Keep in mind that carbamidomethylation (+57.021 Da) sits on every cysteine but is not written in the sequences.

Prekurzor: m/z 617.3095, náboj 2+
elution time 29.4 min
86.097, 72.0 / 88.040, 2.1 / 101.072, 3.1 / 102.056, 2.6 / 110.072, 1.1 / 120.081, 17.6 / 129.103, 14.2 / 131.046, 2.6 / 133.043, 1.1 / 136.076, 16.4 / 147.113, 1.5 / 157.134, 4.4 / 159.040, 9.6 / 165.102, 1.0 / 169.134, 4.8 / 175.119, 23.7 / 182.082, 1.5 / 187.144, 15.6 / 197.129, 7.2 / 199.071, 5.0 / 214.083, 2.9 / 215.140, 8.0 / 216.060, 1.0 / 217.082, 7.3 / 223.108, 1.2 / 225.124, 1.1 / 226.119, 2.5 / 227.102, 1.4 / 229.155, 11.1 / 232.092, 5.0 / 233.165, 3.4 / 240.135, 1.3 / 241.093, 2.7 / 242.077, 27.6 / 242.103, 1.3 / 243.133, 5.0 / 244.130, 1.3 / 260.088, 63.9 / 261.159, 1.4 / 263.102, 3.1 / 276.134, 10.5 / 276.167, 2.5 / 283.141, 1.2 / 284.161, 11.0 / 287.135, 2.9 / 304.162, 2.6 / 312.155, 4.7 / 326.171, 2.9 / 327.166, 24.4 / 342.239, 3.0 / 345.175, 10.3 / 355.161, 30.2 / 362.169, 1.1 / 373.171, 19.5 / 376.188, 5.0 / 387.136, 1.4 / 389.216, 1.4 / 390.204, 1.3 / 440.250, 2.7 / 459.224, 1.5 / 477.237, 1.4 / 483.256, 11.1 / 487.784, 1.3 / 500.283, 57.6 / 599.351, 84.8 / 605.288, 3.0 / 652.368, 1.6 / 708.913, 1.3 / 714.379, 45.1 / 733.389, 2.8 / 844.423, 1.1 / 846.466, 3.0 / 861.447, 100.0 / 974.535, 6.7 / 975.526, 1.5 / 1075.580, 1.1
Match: [Carbamyl]-DTIFDVPVER (probable)
Modified residues: carbamylation on the N-terminus
Molecular formula: C54H84N14O19
Precursor error: +0.6 ppm
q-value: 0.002
Protein match: Gamma-butyrobetaine dioxygenase (BBOX1, O75936)
Position in protein: 297-306
Species: Homo sapiens
Peak identities: 86.097 [L/I immonium] | 88.040 [D immonium] | 102.056 [E immonium] | 120.081 [F immonium] | 131.046 [a1] | 159.040 [b1] | 169.134 [int(VP-28)] | 175.119 [y1] | 187.144 [int(TI-28)] | 197.129 [int(VP)] | 215.140 [int(TI)] | 232.092 [a2] | 233.165 [int(IF-28)] | 242.077 [b2-18] | 260.088 [b2] | 261.159 [int(IF)] | 263.102 [int(FD)] | 287.135 [y2-17] | 304.162 [y2] | 312.155 [int(DVP)] | 326.171 [int(PVE)] | 345.175 [a3] | 355.161 [b3-18] | 362.169 [int(FDV)] | 373.171 [b3] | 376.188 [int(IFD)] | 459.224 [int(FDVP)] | 477.237 [int(TIFD)] | 483.256 [y4-17] | 500.283 [y4] | 599.351 [y5] | 714.379 [y6] | 844.423 [y7-17] | 861.447 [y7] | 974.535 [y8] | 1075.580 [y9]

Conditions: The sample comes from Homo sapiens. Sample conditions: material: cell-derived xenograft tumor; extract: HA-agarose immunoprecipitate, tryptic digest. The proteins underwent trypsin digestion. Instrument and fragmentation method: Q Exactive HF, HCD.